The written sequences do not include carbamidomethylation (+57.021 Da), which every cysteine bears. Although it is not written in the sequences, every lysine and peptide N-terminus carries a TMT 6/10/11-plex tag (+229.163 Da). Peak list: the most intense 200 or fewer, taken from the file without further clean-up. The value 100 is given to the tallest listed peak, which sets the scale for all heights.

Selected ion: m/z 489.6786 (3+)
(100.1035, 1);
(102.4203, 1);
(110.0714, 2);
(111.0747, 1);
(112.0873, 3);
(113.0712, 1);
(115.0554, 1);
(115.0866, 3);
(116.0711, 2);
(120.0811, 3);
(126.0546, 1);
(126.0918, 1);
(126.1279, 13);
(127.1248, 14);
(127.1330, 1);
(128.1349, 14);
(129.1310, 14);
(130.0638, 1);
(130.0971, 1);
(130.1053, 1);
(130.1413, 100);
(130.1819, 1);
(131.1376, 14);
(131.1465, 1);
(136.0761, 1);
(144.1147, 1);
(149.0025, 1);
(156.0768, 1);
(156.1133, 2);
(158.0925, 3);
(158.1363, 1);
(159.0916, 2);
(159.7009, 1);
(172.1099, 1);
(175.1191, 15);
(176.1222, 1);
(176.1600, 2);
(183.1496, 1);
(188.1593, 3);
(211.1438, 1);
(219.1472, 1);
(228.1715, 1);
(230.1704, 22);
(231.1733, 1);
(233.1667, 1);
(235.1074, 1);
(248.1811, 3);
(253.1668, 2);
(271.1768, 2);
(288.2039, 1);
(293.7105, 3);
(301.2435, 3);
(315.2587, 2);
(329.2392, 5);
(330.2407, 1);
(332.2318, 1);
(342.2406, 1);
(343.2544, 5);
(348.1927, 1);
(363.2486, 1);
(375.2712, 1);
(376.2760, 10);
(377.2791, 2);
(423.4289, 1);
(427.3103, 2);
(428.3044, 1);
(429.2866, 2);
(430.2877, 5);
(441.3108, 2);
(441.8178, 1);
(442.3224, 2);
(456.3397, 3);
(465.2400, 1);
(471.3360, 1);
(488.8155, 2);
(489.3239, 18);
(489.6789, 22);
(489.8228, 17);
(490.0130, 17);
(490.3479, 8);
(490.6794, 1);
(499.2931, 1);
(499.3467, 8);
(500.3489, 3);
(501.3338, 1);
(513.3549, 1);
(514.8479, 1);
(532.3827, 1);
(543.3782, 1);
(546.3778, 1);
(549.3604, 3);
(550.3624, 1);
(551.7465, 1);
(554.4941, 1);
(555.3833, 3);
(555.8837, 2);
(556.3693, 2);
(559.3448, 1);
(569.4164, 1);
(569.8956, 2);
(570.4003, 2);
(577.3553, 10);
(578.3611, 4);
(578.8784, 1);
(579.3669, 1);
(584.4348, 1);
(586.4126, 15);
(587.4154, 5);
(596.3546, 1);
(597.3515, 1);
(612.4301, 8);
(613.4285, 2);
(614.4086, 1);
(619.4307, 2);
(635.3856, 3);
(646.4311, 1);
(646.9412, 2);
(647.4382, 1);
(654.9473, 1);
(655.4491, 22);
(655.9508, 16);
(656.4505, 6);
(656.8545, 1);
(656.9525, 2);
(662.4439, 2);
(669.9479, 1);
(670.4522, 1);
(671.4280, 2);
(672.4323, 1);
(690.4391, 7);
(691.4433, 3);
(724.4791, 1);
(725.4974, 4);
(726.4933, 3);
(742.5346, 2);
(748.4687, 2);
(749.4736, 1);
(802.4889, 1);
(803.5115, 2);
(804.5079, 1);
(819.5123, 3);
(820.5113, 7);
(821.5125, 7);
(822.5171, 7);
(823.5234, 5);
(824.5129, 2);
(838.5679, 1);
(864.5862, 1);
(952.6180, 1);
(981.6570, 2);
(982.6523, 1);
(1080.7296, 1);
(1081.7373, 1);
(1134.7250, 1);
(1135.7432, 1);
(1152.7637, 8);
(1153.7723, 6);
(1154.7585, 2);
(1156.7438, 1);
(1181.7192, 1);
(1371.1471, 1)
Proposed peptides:
  VIGLLRPLK (99%)
PTMs: only the fixed ones
Molecular formula: C64[13C]8H129N15[15N]2O14
Theoretical neutral mass: 1466.0114 Da
Precursor error: +1.7 ppm
Cleavages seen: 6 of 8
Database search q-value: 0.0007
Organism: Homo sapiens
Assignments: 376.2760 y1 +K, 586.4126 y3 +PL, 293.7105 y3 2+, 428.3044 y5 2+ +LR, 513.3549 y7 2+ +GL, 569.8956 y8 2+ +I, 329.2392 b1 +V, 442.3224 b2 +I, 499.3467 b3 +G, 612.4301 b4 +L, 441.3108 b6 2+ +LR, 546.3778 b8 2+ +PL, 363.2486 y4-NH3 2+, 838.5679 y5-NH3, 864.5862 b6-NH3, 301.2435 a1, 584.4348 a4, 489.6789 precursor 3+, 112.0873 Imm-R-NH3, 230.1704 intact tag, 126.1279 tag reporter, 127.1248 tag reporter, 127.1330 tag reporter, 128.1349 tag reporter, 129.1310 tag reporter, 130.1413 tag reporter, 131.1376 tag reporter, 131.1465 tag reporter, 231.1733 intact tag isotope, 330.2407 b1 isotope, 377.2791 y1 isotope, 490.0130 precursor 3+ isotope, 490.3479 precursor 3+ 2nd isotope, 490.6794 precursor 3+ 3rd isotope, 500.3489 b3 isotope, 570.4003 y8 2+ isotope, 587.4154 y3 isotope, 613.4285 b4 isotope

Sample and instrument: Sample from Homo sapiens. Experimental condition: run type: fraction series; material: synovial tissue; mixed groups: rheumatoid arthritis pools and osteoarthritis pools; extract: high pH reversed-phase peptide fraction. Proteolysis was carried out with trypsin. The instrument was Q Exactive, and the fragmentation method was HCD.